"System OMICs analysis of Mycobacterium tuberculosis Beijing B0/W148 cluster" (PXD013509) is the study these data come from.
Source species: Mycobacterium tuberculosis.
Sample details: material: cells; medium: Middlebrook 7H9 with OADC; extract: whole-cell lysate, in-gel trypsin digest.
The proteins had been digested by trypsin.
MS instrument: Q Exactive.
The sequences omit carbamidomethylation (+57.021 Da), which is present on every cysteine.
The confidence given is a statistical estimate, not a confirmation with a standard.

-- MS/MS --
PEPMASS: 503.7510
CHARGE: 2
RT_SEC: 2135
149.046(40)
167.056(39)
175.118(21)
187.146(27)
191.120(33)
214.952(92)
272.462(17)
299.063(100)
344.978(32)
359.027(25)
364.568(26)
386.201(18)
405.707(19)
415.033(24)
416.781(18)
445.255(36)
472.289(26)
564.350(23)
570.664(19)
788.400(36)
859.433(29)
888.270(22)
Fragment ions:
ion	m/z
y1	175.118
a2	191.120
y5	445.255
y8	788.400
y9	859.433
ID: FADDLGAAAR, very likely
Elemental formula: C43H67N13O15
Error: -0.5 ppm
Intensity explained: 22%
Bonds covered: 4 of 9
Residues whose order the peaks leave open: D3-L5, G6-A9